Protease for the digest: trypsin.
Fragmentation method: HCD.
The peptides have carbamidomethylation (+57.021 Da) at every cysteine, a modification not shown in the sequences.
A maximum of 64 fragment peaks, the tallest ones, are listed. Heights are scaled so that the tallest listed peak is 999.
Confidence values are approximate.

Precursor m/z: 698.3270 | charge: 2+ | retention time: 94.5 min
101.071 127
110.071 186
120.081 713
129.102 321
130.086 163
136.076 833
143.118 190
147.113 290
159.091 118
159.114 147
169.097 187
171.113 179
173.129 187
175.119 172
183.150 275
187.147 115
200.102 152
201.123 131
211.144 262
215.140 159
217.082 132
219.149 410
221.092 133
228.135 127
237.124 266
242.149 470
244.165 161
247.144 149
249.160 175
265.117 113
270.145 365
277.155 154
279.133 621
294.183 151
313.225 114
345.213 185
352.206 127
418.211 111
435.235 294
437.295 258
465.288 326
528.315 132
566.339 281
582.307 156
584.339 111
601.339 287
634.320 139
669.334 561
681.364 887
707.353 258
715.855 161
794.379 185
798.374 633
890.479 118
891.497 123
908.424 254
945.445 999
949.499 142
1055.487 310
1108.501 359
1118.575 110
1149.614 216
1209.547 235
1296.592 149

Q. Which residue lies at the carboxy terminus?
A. R, arginine.

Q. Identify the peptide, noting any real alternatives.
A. VSTYFESFPYR - probable

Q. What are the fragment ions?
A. y7 at 945.445 | Imm-Y at 136.076 | Imm-F at 120.081 | y6 at 798.374 | y5 at 669.334 | b3-18 at 270.145 | y8 at 1108.501 | y3 at 435.235 | y9 at 1209.547 | b2-18 at 169.097 | y1 at 175.119 | y4 at 582.307 | y10 at 1296.592 | a2 at 159.114 | y3-17 at 418.211